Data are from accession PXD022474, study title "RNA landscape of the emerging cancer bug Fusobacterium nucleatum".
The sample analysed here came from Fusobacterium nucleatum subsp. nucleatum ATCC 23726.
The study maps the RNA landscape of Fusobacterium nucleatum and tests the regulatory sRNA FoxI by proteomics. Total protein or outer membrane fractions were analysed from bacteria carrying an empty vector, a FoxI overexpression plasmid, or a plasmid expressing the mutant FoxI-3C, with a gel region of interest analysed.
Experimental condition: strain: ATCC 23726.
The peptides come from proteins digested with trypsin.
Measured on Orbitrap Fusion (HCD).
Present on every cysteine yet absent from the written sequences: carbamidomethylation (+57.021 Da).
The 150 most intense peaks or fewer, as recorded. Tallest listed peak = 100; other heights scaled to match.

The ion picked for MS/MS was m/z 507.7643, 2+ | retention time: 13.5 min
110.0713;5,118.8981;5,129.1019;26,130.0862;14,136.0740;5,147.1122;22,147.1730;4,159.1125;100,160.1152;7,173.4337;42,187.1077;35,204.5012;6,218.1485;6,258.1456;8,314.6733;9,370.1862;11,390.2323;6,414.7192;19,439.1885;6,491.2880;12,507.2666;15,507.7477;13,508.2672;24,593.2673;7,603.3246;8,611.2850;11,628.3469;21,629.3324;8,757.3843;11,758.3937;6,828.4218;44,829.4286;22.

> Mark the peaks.
110.0713: immonium H, 129.1019: y1-H2O, 130.0862: y1-NH3, 147.1122: y1, 159.1125: a2, 160.1152: a2 isotope, 187.1077: b2, 218.1485: y2, 258.1456: b3, 314.6733: y6 2+, 370.1862: y7-H2O 2+, 390.2323: y4, 414.7192: y8 2+, 491.2880: y5, 628.3469: y6, 757.3843: y7, 758.3937: y7 isotope, 828.4218: y8, 829.4286: y8 isotope

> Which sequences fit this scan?
* SVAEHTTAAK [0.99]

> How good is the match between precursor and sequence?
The error is -0.1 ppm relative to the theoretical m/z of 507.7644.

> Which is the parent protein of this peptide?
FAD dependent oxidoreductase (fixC, D5REM2), residues 410 to 419.